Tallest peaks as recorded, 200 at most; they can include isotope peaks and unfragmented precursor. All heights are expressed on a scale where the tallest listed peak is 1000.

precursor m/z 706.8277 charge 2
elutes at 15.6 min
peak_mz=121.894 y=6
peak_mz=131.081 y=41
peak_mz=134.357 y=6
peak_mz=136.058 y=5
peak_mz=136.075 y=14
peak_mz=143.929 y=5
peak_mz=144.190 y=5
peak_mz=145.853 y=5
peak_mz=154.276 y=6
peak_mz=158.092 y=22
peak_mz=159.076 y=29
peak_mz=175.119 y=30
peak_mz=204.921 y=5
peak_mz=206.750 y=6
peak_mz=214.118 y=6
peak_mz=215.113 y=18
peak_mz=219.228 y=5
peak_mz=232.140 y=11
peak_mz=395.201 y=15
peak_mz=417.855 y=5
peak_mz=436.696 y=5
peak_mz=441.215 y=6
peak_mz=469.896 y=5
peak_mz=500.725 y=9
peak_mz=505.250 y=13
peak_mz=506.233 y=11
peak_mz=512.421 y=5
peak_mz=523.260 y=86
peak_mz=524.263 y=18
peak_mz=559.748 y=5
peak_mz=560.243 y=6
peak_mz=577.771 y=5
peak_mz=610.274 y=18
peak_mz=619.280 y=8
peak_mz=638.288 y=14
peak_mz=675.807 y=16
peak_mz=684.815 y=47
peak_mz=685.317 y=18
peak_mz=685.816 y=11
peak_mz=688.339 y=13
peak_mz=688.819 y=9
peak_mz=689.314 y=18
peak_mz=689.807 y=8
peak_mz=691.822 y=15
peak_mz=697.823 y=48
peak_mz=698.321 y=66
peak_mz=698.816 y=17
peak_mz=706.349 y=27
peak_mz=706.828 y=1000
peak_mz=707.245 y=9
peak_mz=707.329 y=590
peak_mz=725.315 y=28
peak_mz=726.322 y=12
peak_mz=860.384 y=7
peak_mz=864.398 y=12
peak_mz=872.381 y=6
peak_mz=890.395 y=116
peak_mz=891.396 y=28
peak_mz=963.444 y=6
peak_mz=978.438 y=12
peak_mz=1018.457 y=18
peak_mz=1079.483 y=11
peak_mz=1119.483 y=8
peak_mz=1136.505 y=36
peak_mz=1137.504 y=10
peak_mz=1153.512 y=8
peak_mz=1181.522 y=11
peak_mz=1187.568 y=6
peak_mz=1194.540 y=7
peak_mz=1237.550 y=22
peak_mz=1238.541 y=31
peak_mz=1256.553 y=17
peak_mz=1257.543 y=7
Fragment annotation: 175.12: y1 | 232.14: y2 | 395.20: y3 | 523.26: y4 | 638.29: y5 | 725.32: y6 | 441.22: y7++ | 159.08: b2 | 688.34: b7 | 890.40: b9 | 1018.46: b10 | 1181.52: b11 | 1238.54: b12 | 158.09: y1-NH3 | 215.11: y2-NH3 | 505.25: y4-H2O | 506.23: y4-NH3 | 864.40: y7-NH3 | 978.44: y8-NH3 | 1079.48: y9-NH3 | 1136.51: y10-NH3 | 1237.55: y11-NH3 | 619.28: y11-NH3++ | 872.38: b9-H2O | 436.70: b9-H2O++ | 500.73: b10-H2O++ | 131.08: a2 | 697.82: p-H2O++ | 698.32: p-NH3++ | 706.83: p++ | 136.08: imm Y | 524.26: y4 isotope | 698.82: p-NH3++ isotope | 707.33: p++ isotope | 726.32: y6 isotope | 891.40: b9 isotope | 1137.50: y10-NH3 isotope
Interpretation: SATGTNRSDQYGR
Confidence: firm
Mods: none
Theoretical neutral mass: 1411.6440 Da
Matched intensity: 87%
Cleavages seen: 8 of 12
Source protein: Protease 1 (P15636)
Organism: Achromobacter lyticus
Observed mass: 1411.641 Da
Cleavage: one end was not made by the enzyme
Residues the ladder does not order: S1-A2, T3-N6

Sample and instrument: Organism(s): Marchantia polymorpha. Digest: trypsin. Data were collected with HCD fragmentation on Orbitrap Exploris 480.